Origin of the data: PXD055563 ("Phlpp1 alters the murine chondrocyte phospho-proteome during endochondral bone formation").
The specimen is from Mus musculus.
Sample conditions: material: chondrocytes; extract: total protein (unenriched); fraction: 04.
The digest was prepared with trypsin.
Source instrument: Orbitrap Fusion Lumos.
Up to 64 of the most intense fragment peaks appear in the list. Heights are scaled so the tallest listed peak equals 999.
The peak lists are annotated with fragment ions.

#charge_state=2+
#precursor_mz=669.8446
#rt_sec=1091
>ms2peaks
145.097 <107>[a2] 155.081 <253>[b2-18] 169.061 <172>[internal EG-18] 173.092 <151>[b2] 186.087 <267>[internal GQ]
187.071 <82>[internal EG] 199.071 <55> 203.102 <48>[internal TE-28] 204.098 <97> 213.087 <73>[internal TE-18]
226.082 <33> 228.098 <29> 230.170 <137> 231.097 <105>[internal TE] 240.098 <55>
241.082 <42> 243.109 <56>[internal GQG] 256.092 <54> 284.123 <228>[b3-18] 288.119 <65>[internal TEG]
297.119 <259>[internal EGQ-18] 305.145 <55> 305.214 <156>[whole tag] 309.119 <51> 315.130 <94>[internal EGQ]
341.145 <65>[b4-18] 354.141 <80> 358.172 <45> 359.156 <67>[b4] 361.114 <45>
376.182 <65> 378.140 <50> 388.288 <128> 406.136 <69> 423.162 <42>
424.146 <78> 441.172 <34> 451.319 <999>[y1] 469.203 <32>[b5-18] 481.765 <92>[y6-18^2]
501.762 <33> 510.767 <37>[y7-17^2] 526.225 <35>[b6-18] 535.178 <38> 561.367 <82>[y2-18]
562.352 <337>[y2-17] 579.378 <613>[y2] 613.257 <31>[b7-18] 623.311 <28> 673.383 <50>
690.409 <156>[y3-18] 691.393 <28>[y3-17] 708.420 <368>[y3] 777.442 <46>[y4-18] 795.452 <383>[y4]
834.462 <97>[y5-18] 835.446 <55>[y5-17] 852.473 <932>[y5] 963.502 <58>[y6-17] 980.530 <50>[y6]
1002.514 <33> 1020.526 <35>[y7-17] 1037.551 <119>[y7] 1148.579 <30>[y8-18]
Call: ATEGQGSEQK(tmtpro)
Certainty: firm
Modified residues: a TMTpro tag on K10
Elemental formula: C48[13C]7H92N14[15N]2O22
Explained intensity: 83%
Bonds covered: 8 of 9
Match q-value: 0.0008
Protein: Antithrombin-III (SERPINC1, P41361)
Residues: 63-72
Species: Bos taurus
Measured neutral mass: 1337.675 Da
Order not fixed by the main ion series: A1-T2